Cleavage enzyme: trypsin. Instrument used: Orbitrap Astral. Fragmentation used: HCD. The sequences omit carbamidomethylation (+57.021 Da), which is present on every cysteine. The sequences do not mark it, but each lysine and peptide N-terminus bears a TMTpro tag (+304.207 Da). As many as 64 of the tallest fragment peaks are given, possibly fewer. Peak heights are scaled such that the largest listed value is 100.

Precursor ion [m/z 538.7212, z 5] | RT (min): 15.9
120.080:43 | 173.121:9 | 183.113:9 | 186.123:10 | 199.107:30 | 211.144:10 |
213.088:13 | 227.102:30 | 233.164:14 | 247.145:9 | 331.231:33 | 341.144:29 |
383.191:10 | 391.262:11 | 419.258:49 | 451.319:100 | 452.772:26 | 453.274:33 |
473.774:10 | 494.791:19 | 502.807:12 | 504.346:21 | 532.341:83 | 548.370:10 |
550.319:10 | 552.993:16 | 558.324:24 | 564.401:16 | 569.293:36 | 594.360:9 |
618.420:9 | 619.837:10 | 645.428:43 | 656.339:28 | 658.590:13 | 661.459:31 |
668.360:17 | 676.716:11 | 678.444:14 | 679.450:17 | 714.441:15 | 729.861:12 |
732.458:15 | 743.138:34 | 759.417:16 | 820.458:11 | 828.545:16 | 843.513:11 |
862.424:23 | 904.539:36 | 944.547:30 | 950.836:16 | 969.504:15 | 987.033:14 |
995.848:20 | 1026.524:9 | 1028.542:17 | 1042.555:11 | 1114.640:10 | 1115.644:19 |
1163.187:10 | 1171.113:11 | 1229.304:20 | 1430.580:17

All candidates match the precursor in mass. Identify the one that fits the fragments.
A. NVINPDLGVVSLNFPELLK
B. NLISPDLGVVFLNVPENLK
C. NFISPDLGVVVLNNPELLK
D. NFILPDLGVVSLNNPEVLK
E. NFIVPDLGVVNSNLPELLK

Select B (NLISPDLGVVFLNVPENLK).

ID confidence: 0.99
Assigned peaks:
| m/z | ion |
|---|---|
| 451.319 | y1 |
| 532.341 | b2 |
| 419.258 | b1 |
| 120.080 | F immonium |
| 645.428 | b3 |
| 904.539 | y5 |
| 944.547 | b6 |
| 341.144 | int. PEN |
| 452.772 | y5²⁺ |
| 504.346 | a2 |
| 564.401 | y2 |
| 732.458 | b4 |
| 714.441 | b4-H2O |
| 678.444 | y3 |
| 391.262 | a1 |
| 550.319 | y7-H2O²⁺ |
| 1114.640 | b8 |
| 383.191 | int. PDLG |